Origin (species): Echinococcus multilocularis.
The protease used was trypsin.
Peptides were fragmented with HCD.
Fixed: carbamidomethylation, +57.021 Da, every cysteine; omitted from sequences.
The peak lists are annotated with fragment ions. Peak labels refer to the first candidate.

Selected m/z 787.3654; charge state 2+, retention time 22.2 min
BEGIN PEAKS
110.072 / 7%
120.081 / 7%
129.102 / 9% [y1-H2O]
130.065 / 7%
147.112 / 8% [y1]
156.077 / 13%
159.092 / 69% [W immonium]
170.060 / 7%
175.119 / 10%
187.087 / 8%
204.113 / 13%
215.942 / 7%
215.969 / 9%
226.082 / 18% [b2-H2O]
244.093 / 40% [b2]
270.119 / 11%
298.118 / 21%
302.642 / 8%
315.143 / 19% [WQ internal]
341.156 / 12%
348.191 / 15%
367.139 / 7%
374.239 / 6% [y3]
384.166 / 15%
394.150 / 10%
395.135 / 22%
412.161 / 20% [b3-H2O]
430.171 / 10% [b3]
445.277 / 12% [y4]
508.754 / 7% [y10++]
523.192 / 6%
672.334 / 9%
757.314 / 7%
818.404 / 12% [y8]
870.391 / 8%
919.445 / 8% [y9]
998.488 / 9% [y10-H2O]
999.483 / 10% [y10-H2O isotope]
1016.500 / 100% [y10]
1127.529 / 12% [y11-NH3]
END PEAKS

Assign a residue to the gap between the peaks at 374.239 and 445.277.
Measured gap 71.038 versus residue mass 71.037: a match to alanine (A).

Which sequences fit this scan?
ENWQPTGNSDANIK
Conf.: high, 99%
Not ruled out: n/a

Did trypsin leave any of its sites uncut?
No.

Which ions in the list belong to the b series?
b2 and b3.